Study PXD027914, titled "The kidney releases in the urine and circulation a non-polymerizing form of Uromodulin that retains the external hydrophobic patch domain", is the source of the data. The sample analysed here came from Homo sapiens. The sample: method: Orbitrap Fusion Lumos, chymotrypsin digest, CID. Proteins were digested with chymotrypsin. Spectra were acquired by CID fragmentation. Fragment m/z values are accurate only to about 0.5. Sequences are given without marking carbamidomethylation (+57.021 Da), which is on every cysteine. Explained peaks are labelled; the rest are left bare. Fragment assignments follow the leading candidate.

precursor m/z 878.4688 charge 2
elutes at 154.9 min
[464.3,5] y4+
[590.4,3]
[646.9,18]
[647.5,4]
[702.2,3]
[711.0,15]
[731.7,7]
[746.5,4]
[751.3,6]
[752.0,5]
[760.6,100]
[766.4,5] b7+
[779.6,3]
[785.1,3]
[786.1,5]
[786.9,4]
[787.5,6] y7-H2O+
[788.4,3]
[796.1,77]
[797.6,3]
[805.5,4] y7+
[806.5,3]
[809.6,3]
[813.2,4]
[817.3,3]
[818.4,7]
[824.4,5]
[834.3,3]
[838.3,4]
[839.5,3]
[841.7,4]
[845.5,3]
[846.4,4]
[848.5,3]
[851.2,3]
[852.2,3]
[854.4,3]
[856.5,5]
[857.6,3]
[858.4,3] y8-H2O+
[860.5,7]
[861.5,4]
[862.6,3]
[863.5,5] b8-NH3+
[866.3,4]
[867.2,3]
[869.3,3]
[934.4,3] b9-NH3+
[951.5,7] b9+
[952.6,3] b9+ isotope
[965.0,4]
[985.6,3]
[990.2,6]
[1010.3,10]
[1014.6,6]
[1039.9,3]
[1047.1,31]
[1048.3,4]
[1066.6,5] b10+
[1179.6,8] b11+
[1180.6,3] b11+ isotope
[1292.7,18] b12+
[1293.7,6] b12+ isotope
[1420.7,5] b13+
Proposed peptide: QVPVNDLNADLIQVAF, strong, 90%
PTMs: none; Chemical formula: C79H126N20O25; Calculated monoisotopic mass: 1754.9203 Da; Mass error: +1.6 ppm; Cleavages seen: 6 of 15; From protein: Multiple inositol polyphosphate phosphatase 1 (MINPP1, Q9UNW1); Residues: 270-285; Organism: Homo sapiens; Observed mass: 1754.923 Da